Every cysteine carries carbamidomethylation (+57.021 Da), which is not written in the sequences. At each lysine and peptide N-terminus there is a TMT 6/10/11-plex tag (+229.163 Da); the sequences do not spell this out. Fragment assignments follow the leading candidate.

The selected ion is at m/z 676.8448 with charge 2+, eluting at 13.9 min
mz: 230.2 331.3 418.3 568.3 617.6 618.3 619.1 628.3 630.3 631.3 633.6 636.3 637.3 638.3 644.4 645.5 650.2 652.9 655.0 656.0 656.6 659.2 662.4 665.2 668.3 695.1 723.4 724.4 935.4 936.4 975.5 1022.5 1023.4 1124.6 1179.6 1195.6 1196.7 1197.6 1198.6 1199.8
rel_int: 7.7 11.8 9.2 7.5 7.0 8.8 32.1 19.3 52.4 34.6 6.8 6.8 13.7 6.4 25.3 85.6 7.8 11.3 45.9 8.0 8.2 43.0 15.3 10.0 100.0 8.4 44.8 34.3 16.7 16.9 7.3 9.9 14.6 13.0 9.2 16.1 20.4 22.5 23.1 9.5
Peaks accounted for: 331.3: b_1+; 418.3: b_2+; 618.3: y_6-H2O+; 630.3: b_4+; 636.3: y_6+; 668.3: prec-H2O++; 723.4: y_7+; 935.4: y_9+; 975.5: b_8-NH3+; 1022.5: y_10+
Shortlist:
1. TSPDSTSSVSR (high)
Mods: only the fixed ones
Formula: C51[13C]4H94N15[15N]O23
Mass error: -2.3 ppm
Explained intensity: 31%
Bond coverage: 4 of 10
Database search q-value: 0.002
Organism: Mus musculus
Residues whose order the peaks leave open: P3-D4, T6-R11

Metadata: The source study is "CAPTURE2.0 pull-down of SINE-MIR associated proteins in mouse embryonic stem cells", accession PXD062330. Organism(s): Mus musculus. Sample details: strain: embryonic stem cells; material: cells; extract: CAPTURE2.0 biotin pull-down (biotinylated dCas9 with MIR-targeting sgRNAs). Protease for the digest: trypsin. Which instrument and fragmentation? Orbitrap Eclipse and CID. Expect fragment mass errors of up to 0.5 m/z.